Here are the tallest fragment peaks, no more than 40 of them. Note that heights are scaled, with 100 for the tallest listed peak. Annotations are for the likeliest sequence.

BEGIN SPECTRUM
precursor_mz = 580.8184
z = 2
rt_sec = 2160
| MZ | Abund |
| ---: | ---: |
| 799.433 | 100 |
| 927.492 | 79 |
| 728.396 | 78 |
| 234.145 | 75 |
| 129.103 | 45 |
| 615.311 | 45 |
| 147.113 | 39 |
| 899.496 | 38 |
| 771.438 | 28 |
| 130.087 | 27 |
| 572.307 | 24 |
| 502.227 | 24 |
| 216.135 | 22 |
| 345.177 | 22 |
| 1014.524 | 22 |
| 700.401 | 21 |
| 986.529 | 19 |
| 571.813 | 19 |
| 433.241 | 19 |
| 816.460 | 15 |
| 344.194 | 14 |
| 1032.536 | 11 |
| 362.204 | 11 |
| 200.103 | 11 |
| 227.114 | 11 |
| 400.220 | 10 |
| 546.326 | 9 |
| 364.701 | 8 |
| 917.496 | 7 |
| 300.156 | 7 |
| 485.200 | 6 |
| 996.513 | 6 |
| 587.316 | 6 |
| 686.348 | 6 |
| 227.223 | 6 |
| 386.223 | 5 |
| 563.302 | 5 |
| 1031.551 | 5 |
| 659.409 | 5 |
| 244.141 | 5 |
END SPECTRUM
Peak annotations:
- y1-H2O, 129.10
- y1-NH3, 130.09
- y1, 147.11
- internal AQ, 200.10
- y2-H2O, 216.14
- b2-NH3, 227.11
- y2, 234.15
- b2, 244.14
- y3-H2O, 344.19
- y3-NH3, 345.18
- y3, 362.20
- b6^2, 364.70
- b7^2, 400.22
- y4, 433.24
- b4-NH3, 485.20
- b4, 502.23
- y5, 546.33
- precursor-H2O^2, 571.81
- precursor-NH3^2, 572.31
- a5, 587.32
- b5, 615.31
- y6, 659.41
- a6, 700.40
- b6, 728.40
- a7, 771.44
- b7, 799.43
- a8, 899.50
- y8, 917.50
- b8, 927.49
- a9, 986.53
- b9-H2O, 996.51
- b9, 1014.52
Likeliest peptide: SREEILAQSK, 99%
Modifications: none
Elemental formula: C48H85N15O18
Precursor mass error: +2.2 ppm
Intensity explained: 93%
Cleavages seen: 7 of 9
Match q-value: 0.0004
Observed mass: 1159.622 Da

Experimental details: Taxonomy: Danio rerio. Anti-GFP agarose immunoprecipitation from oocyte or embryo lysates, on-bead tryptic digestion; nanoLC (PepMap C18, 120 min gradient) on Orbitrap Exploris 480 or Orbitrap Eclipse with FAIMS, data-dependent acquisition. Peptides were produced with trypsin as the protease. Fragmentation was done with HCD.